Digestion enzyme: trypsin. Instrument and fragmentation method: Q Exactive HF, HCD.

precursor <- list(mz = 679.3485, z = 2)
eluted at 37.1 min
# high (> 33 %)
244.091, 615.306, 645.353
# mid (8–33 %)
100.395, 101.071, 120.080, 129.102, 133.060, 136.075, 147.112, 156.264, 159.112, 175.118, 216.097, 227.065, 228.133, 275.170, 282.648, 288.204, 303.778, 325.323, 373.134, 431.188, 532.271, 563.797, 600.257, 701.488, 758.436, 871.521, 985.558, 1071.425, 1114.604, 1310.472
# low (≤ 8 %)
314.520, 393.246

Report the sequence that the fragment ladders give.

The neutral mass is 1356.682 Da for the 2+ precursor at m/z 679.3485.

Reading the y ions from the C-terminus, with water plus a proton (19.018) as the start:
y1 147.112: +128.094 = K
y2 275.170: +128.058 = Q
y4 532.271: +257.101 = a gap that may be A + W, or C(+57.02) + P, or E + Q (this step gives no order)
y5 645.353: +113.082 = L/I
y6 758.436: +113.083 = L/I
y7 871.521: +113.085 = L/I
y8 985.558: +114.037 = N
y9 1114.604: +129.046 = E
From the last y ion to the whole peptide (MH+): 243.09 = a gap that may be D + Q, or E + N, or G + W (this step gives no order)

b ions: N-terminus first, starting mass one proton (1.007):
b2 244.091: +243.084 = a gap that may be D + Q, or E + N, or G + W (this step gives no order)
b3 373.134: +129.043 = E
b5 600.257: +227.123 = a gap that may be A + R, or L/I + N, or Q + V (this step gives no order)

These singly charged ions give only part of the sequence: <243.084>ENLLL<257.101>QK. L is written for L/I.

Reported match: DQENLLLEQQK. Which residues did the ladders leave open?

DQ weighs 243.086, for the gap of 243.084.
EQ weighs 257.101, for the gap of 257.101.
Its calculated mass is 1356.689 Da, and the precursor gives 1356.682.

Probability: 99%
Fragment matches:
147.11: y1
275.17: y2
532.27: y4
645.35: y5
758.44: y6
871.52: y7
985.56: y8
1114.60: y9
244.09: b2
373.13: b3
600.26: b5
129.10: y1-H2O
227.07: b2-NH3
216.10: a2
228.13: internal-NL
101.07: imm(Q)